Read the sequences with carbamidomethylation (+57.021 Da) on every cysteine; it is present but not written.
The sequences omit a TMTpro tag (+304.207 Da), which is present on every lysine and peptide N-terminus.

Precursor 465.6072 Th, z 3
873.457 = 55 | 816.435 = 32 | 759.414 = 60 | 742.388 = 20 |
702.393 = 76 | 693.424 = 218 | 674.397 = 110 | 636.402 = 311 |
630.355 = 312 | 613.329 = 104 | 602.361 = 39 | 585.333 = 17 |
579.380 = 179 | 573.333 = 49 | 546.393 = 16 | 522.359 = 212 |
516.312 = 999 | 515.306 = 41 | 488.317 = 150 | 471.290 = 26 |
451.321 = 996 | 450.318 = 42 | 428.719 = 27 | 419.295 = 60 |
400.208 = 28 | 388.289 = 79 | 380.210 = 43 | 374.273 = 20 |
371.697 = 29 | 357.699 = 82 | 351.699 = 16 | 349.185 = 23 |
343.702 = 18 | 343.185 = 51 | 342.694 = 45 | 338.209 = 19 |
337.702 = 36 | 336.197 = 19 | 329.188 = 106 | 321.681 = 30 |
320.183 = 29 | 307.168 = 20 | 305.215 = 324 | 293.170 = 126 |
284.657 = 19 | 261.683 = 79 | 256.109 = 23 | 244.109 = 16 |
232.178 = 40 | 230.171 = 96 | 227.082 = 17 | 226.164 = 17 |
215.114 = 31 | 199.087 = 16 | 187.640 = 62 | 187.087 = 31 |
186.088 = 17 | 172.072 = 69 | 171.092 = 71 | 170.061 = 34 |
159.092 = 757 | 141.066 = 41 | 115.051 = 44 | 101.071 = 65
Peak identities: y_1 451.321, y_1²⁺ 226.164, y_2 522.359, y_2²⁺ 261.683, y_3 579.380, y_4 636.402, y_5 693.424, b_2 516.312, b_3 702.393, b_4 759.414, b_5 816.435, b_6 873.457, b_4-NH3 742.388, a_1 374.273, a_2 488.317, a_3 674.397, int. GG 115.051, int. GGG 172.072, int. GGA 186.088, int. WG 244.109, Imm-W 159.092, tag ion 305.215
Best match: PNWGGGAK, 99%
Modified residues: only the fixed ones; Formula: C51[13C]14H101N13[15N]4O16; Mass error: +2.5 ppm; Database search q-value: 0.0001; Source protein: Cysteine and glycine-rich protein 3 (Csrp3, P50462); Protein positions: 2-9; Organism: Mus musculus; Observed mass: 1393.800 Da; Residues whose order the peaks leave open: P1-N2

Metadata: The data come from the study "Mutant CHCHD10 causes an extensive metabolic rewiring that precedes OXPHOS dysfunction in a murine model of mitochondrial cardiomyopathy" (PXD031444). In terms of species, the sample is from Mus musculus. Conditions of this sample: material: heart. Digested with trypsin. Fragment spectra were generated by HCD and measured on Orbitrap Fusion Lumos.